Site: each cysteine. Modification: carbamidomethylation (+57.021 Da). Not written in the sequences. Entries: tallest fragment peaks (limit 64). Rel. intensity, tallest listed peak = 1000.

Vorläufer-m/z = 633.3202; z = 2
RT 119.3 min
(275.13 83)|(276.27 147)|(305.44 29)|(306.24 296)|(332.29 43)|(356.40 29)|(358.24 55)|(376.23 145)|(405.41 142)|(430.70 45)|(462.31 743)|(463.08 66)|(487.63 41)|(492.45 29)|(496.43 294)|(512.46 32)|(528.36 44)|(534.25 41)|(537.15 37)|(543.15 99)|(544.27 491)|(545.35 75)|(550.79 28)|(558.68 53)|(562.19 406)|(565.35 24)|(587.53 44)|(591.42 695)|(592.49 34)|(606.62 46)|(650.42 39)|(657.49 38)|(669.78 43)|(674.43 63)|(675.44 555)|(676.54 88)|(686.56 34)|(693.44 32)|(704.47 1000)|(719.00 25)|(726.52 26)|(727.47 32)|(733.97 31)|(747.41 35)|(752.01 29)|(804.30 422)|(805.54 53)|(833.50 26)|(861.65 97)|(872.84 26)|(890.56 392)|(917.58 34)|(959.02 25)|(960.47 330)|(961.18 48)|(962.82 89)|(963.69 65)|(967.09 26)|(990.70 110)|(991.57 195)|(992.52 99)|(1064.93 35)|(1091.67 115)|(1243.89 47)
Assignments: y2 306.24, y3 405.41, y4 462.31, y5 591.42, y6 704.47, y7 890.56, y8 991.57, y8^2+ 496.43, b2 275.13, b3 376.23, b4 562.19, b5 675.44, b6 804.30, b7 861.65, b8 960.47, b9 1091.67, y6-18 686.56, b3-18 358.24, b4-18 544.27, b5-18 657.49, a4 534.25, a7 833.50, b4-18 M+1 545.35, y5 M+1 592.49, b5 M+1 676.54, y8 M+1 992.52
ID: (fo)-FVTWIEGVMR, high, 90%
Mods: formylation on the N-terminus; Error: -1.2 ppm; Share of listed intensity explained: 80%; Bond coverage: 8 of 9; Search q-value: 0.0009; Observed mass: 1264.626 Da

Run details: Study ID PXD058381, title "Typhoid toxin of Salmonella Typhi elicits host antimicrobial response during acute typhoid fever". Organism: Homo sapiens. Plasma proteomics of human participants challenged with wild-type toxigenic or toxin-negative Salmonella Typhi, compared with uninfected baseline samples. The study asks which host proteins are released in response to typhoid toxin during bacteraemia. Conditions of this sample: material: blood plasma, immunodepleted of 14 abundant proteins. Peptides were produced with trypsin as the protease. Data were collected with CID fragmentation on LTQ Orbitrap Elite. Fragments were measured at unit resolution, so match them within 0.5 m/z.